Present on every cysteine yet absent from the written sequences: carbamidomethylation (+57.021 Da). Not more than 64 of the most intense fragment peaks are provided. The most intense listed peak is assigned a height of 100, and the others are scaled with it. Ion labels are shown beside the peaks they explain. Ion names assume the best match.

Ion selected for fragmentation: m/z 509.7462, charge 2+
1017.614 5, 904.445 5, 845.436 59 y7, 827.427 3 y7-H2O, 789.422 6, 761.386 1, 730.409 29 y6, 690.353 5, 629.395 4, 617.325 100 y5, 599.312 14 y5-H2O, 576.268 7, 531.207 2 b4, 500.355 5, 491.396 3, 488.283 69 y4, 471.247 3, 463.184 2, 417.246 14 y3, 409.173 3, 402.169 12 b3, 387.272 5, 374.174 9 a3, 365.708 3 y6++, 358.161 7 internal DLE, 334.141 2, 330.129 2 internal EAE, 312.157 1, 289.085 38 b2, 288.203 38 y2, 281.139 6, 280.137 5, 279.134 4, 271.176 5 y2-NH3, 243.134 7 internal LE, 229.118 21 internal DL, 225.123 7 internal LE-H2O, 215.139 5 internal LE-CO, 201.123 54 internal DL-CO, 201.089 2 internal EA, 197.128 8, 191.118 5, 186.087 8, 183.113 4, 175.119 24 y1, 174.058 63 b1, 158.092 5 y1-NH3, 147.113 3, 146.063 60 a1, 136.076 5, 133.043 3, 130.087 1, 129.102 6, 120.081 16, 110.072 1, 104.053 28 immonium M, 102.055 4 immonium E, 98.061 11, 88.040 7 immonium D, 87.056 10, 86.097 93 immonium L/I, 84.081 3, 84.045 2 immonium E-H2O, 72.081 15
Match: (+42.01)-MDLEAEIR, very high
Monoisotopic mass: 1017.4801 Da | Share of listed intensity explained: 82% | Bonds covered: 7 of 7 | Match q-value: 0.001 | Order taken from the database: none

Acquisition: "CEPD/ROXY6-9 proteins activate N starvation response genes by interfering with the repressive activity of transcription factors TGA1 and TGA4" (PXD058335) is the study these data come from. This one is from Arabidopsis thaliana. Sample conditions: strain: Col-0; material: root; treatment: biotin 150 µM, 1 h; extract: streptavidin pull-down of biotinylated proteins. Cleaved with trypsin. For these measurements the instrument was Q Exactive HF. Fragment m/z values are singly charged equivalents where a charge could be assigned, and as recorded otherwise.